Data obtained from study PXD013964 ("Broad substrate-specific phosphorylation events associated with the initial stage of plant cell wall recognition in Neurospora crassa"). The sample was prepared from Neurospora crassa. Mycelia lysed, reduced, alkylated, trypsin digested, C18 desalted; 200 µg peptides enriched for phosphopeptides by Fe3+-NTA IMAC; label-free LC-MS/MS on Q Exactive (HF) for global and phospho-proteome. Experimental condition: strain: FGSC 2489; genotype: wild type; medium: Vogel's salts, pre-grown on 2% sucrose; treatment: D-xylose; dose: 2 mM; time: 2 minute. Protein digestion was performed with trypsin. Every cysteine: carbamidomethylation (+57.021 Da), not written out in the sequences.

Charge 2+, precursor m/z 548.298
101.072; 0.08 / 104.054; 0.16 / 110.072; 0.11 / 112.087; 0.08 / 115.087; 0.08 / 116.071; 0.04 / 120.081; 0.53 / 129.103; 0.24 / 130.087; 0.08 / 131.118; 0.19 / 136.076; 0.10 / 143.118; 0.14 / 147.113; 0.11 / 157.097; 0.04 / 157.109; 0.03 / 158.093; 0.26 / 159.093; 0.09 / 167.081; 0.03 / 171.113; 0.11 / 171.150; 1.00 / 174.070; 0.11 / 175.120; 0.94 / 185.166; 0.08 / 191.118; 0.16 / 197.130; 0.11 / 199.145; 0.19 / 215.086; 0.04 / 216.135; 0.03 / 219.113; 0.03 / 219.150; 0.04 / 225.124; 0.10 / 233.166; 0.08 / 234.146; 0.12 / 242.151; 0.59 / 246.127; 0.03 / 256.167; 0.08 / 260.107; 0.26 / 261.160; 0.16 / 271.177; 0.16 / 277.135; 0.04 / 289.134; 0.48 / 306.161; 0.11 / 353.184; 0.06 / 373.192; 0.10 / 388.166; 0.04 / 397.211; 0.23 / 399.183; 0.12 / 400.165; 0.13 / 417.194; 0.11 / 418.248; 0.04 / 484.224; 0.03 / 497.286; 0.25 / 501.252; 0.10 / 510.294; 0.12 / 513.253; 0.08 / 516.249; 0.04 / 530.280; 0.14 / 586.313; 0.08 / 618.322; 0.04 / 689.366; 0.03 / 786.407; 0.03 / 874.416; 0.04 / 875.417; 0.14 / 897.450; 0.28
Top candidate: VVGAMQLYSK, 99%
Chemical formula: C49H82N12O14S
Intensity explained: 33%
Species: Neurospora crassa
Neutral mass: 1094.581 Da
Ion assignments: 101.072 imm Q, 104.054 imm M, 129.103 y1-H2O, 130.087 y1-NH3, 136.076 imm Y, 147.113 y1, 171.150 a2, 199.145 b2, 216.135 y2-H2O, 234.146 y2, 256.167 b3, 260.107 internal GAM, 373.192 internal MQL, 388.166 internal GAMQ, 397.211 y3, 510.294 y4, 897.450 y8